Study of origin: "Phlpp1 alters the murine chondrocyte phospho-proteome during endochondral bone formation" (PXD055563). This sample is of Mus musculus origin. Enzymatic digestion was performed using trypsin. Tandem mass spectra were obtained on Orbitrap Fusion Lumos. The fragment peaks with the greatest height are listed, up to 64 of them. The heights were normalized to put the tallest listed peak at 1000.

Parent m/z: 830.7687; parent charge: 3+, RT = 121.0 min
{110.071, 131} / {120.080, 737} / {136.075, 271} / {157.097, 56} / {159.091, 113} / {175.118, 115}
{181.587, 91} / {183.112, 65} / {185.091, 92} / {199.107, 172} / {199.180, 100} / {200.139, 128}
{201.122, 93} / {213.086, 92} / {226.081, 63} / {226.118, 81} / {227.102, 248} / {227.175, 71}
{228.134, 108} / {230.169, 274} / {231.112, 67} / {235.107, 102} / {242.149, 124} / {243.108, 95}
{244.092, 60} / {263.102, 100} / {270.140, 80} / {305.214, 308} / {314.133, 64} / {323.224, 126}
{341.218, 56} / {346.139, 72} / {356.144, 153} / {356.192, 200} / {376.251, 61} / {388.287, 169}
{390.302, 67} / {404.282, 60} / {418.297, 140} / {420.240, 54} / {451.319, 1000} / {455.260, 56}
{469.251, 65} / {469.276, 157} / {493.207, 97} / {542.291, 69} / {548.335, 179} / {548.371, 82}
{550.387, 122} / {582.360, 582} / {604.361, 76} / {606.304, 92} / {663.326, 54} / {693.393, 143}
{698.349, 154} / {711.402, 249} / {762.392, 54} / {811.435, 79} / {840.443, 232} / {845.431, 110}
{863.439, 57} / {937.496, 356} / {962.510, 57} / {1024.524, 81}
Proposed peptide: ILQNIQVFDFTFSPEEMK(+304.21) (90%)
Mods: a TMTpro tag on K18
Mass error: +0.2 ppm
Explained intensity: 49%
Bond coverage: 8 of 17
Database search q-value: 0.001
Protein: Aldo-keto reductase family 1 member A1 (Akr1a1, Q9JII6)
Neutral mass: 2489.284 Da
Order not shown by the fragments: Q3-N4, Q6-F12, E16-M17
Labelled peaks:
{110.071, 131} n/a / {120.080, 737} F immonium / {136.075, 271} n/a / {157.097, 56} n/a / {159.091, 113} n/a / {175.118, 115} n/a
{181.587, 91} n/a / {183.112, 65} n/a / {185.091, 92} n/a / {199.107, 172} n/a / {199.180, 100} a2+ / {200.139, 128} n/a
{201.122, 93} n/a / {213.086, 92} n/a / {226.081, 63} n/a / {226.118, 81} n/a / {227.102, 248} n/a / {227.175, 71} b2+
{228.134, 108} n/a / {230.169, 274} n/a / {231.112, 67} n/a / {235.107, 102} n/a / {242.149, 124} n/a / {243.108, 95} n/a
{244.092, 60} n/a / {263.102, 100} n/a / {270.140, 80} n/a / {305.214, 308} whole tag / {314.133, 64} SPE internal / {323.224, 126} n/a
{341.218, 56} IQV internal / {346.139, 72} n/a / {356.144, 153} PEE internal / {356.192, 200} LQN internal / {376.251, 61} n/a / {388.287, 169} n/a
{390.302, 67} n/a / {404.282, 60} n/a / {418.297, 140} n/a / {420.240, 54} n/a / {451.319, 1000} y1+ / {455.260, 56} NIQV internal
{469.251, 65} y5++ / {469.276, 157} b4+ / {493.207, 97} n/a / {542.291, 69} n/a / {548.335, 179} n/a / {548.371, 82} n/a
{550.387, 122} n/a / {582.360, 582} b5+ / {604.361, 76} n/a / {606.304, 92} n/a / {663.326, 54} n/a / {693.393, 143} b6-NH3+
{698.349, 154} n/a / {711.402, 249} y3+ / {762.392, 54} n/a / {811.435, 79} n/a / {840.443, 232} y4+ / {845.431, 110} n/a
{863.439, 57} n/a / {937.496, 356} y5+ / {962.510, 57} n/a / {1024.524, 81} y6+